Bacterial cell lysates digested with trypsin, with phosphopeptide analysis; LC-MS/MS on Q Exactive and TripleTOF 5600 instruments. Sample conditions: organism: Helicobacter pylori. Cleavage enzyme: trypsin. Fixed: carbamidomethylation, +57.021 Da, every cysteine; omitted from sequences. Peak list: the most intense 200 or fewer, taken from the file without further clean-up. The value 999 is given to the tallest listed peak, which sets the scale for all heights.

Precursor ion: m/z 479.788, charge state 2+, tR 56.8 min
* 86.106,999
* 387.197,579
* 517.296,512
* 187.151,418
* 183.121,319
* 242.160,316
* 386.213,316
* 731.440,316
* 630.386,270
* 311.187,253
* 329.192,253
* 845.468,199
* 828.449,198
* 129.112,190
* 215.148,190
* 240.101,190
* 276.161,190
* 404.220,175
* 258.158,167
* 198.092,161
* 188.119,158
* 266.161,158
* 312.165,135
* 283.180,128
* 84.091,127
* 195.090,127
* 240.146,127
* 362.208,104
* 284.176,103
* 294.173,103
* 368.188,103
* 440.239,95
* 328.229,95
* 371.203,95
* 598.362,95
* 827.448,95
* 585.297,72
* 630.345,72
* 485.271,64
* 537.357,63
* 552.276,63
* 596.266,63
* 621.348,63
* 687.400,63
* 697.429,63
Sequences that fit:
* INTLLQEK - 0.99
Formula: C42H75N11O14; Calculated mass: 957.5495 Da; Measured neutral mass: 957.561 Da; Stretches of unproven order: E7-K8
Explained peaks: 276.161 [y2], 386.213 [y3-H2O], 387.197 [y3-NH3], 404.220 [y3], 517.296 [y4], 630.386 [y5], 731.440 [y6], 827.448 [y7-H2O], 828.449 [y7-NH3], 845.468 [y7]